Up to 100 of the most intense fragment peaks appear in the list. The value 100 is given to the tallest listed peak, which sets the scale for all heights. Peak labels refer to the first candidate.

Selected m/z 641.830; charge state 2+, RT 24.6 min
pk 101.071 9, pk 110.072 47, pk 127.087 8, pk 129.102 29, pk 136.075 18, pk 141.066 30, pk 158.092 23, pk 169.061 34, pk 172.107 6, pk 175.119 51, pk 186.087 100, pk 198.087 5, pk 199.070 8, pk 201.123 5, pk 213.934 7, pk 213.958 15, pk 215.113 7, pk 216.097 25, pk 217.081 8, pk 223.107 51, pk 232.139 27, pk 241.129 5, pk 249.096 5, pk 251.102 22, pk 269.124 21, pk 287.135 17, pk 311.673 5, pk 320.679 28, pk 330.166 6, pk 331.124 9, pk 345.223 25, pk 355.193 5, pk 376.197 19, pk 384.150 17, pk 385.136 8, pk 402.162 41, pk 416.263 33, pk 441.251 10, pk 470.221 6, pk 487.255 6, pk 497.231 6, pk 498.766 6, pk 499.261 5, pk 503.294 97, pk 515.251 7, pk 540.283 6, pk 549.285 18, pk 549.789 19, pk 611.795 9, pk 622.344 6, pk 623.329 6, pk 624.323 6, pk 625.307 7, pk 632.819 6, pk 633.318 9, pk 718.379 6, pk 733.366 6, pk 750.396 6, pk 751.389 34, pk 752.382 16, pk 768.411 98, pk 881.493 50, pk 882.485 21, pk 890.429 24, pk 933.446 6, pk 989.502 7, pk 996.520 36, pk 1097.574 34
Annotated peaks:
175.12: y1 +R
232.14: y2 +G
345.22: y3 +L
416.26: y4 +A
503.29: y5 +S
320.68: y6 2+ +H
768.41: y7 +Q
881.49: y8 +I
441.25: y8 2+
996.52: y9 +D
498.77: y9 2+
1097.57: y10 +T
549.29: y10 2+
186.09: b2 +AN
287.14: b3 +T
402.16: b4 +D
515.25: b5 +I
215.11: y2-NH3
622.34: y6-H2O
623.33: y6-NH3
311.67: y6-H2O 2+
750.40: y7-H2O
751.39: y7-NH3
376.20: y7-NH3 2+
540.28: y10-H2O 2+
169.06: b2-NH3
269.12: b3-H2O
384.15: b4-H2O
385.14: b4-NH3
497.23: b5-H2O
158.09: a2
632.82: precursor-H2O 2+
633.32: precursor-NH3 2+
198.09: NT-H2O internal
199.07: TD-H2O internal
216.10: NT internal
217.08: TD internal
330.17: TDI internal
331.12: NTD internal
101.07: imm(Q)
110.07: imm(H)
549.79: y10 2+ isotope
Sequence: ANTDIQHSALGR (99%)
PTMs: none | Formula: C52H87N19O19 | Calculated monoisotopic mass: 1281.6426 Da | Share of listed intensity explained: 76% | Bond coverage: 10 of 11 | Protein: Ig-like domain-containing protein (DPMN_093215, A0A9D4R1N1) | Location: 304-315 | Species: Dreissena polymorpha | Precursor neutral mass: 1281.645 Da

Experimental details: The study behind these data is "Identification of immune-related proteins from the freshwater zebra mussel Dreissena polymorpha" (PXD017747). The sample material stems from Dreissena polymorpha. Enzyme: trypsin. The instrument used was Q Exactive HF.